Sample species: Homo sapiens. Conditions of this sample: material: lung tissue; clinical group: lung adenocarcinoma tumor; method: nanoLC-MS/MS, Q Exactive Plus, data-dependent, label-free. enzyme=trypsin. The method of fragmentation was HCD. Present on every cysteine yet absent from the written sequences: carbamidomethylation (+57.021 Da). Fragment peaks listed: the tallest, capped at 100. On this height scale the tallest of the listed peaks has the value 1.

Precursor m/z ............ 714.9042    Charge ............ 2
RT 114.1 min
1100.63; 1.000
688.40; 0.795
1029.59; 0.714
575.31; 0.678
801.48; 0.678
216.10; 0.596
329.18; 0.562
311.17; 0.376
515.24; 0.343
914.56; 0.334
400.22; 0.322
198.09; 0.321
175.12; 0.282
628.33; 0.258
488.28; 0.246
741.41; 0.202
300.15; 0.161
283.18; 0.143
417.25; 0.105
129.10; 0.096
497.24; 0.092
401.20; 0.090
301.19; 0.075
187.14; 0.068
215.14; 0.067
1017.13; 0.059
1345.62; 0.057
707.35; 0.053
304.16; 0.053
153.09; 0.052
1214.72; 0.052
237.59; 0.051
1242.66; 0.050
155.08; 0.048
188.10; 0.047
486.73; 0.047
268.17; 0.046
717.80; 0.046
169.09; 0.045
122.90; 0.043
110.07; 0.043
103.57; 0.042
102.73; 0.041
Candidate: [Carbamyl]-ATIADLILSALER
P(correct): 0.99
Modifications: carbamylation on the N-terminus; Elemental formula: C62H109N17O21; Monoisotopic mass: 1427.7984 Da; Cleavages seen: 11 of 12; Species: Homo sapiens; Measured neutral mass: 1427.794 Da; Order taken from the database: A1-T2
Fragment annotation:
ion	m/z
y1	175.12
int. TI-28	187.14
a2	188.10
b2-18	198.09
int. TI	215.14
b2	216.10
int. IAD	300.15
a3	301.19
y2	304.16
b3-18	311.17
b3	329.18
b4	400.22
int. TIAD	401.20
y3	417.25
y4	488.28
b5-18	497.24
b5	515.24
y5	575.31
b6	628.33
y6	688.40
b7	741.41
y7	801.48
y8	914.56
y9	1029.59
y10	1100.63